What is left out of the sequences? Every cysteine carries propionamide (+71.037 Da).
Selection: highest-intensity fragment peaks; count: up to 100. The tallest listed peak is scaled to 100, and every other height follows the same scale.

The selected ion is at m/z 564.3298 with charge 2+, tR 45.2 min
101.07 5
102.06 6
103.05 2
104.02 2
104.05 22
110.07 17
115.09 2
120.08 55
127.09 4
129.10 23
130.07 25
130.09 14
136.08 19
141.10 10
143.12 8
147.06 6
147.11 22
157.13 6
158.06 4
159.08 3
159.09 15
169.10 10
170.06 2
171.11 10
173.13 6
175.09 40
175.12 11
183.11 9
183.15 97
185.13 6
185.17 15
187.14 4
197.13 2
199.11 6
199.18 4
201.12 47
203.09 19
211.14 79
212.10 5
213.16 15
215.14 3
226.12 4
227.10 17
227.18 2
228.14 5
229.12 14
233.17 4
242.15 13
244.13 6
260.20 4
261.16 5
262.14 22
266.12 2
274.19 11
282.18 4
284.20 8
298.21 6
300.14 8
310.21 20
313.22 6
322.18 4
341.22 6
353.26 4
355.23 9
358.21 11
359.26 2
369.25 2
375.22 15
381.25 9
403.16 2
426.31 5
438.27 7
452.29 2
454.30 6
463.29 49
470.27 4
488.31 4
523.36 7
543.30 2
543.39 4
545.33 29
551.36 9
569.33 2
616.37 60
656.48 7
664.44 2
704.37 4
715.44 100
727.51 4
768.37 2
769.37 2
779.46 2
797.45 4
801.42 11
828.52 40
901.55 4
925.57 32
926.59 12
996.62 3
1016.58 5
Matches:
1. MAPLVAGLLDK (99%)
Modifications: none
Formula: C51H90N12O14S
Calculated mass: 1126.6420 Da
Backbone bonds with an ion: 9 of 10
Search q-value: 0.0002
Precursor neutral mass: 1126.645 Da
Fragment annotation: y1 147.11 | y2 262.14 | y3 375.22 | y4 488.31 | y5 545.33 | y6 616.37 | y7 715.44 | y8 828.52 | y9 925.57 | y9++ 463.29 | b2 203.09 | b3 300.14 | y1-H2O 129.10 | y1-NH3 130.09 | y2-H2O 244.13 | a2 175.09 | int VAG 228.14 | int AGL 242.15 | int APL 282.18 | int LVA 284.20 | int PLV 310.21 | int LVAG 341.22 | int APLV 381.25 | int PLVAG 438.27 | int PLVAGL 551.36 | M immonium 104.05

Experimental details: The enzyme used for digestion was trypsin. Analysis was carried out on Q Exactive.